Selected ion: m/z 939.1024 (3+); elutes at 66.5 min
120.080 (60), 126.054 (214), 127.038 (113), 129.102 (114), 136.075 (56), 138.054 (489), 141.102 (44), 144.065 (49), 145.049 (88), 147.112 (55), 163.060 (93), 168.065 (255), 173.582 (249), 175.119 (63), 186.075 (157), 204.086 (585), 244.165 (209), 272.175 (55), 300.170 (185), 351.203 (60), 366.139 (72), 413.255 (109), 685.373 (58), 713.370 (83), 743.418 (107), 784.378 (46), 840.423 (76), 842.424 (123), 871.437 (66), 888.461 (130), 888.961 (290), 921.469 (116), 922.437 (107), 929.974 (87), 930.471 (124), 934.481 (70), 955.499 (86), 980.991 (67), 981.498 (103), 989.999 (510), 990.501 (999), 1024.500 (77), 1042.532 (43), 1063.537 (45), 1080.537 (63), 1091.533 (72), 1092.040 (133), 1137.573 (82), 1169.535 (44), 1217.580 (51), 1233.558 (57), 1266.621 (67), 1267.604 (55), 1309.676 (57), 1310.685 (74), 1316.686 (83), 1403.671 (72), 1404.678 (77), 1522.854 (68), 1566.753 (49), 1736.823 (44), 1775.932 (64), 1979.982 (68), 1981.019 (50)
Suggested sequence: LWLYHELSAFNGTPK with an N-glycan of about 1038 Da, composition not settled, taking the precursor as the M+1 isotope peak
Confidence: probable, 90%
Measured neutral mass: 2814.285 Da
Peak annotations: F immonium at 120.080; y1-H2O at 129.102; Y immonium at 136.075; oxonium HexNAc fragment at 138.054; oxonium HexNAc fragment at 144.065; y1 at 147.112; oxonium HexNAc-2H2O at 168.065; oxonium HexNAc-H2O at 186.075; oxonium HexNAc at 204.086; y2 at 244.165; a2 at 272.175; b2 at 300.170; oxonium HexHexNAc at 366.139; b3 at 413.255; b5 at 713.370; b6 at 842.424; Y0^2+ at 888.461; b7 at 955.499; Y1^2+ at 989.999; Y1^2+ 13C at 990.501; b8 at 1042.532; y10 at 1063.537; Y2^2+ at 1091.533; Y2^2+ 13C at 1092.040

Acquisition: The sample analysed here came from Mus musculus. The study compares the lacrimal gland proteome of a mouse model of Sjögren's disease and aqueous-deficient dry eye with wild-type control mice. Lacrimal glands from 38-week-old male NOD-derived NOR/LtJ mice and age- and sex-matched BALB/c controls were analysed by label-free quantitative proteomics. Sample details: material: lacrimal gland; strain: NOR/LtJ (NOD-derived); health: Sjögren's disease model (dry eye); time: 38 weeks of age; extract: urea lysate, S-Trap tryptic digest. Proteolytic enzyme: trypsin. Instrument: Orbitrap Fusion ETD (fragmentation by HCD).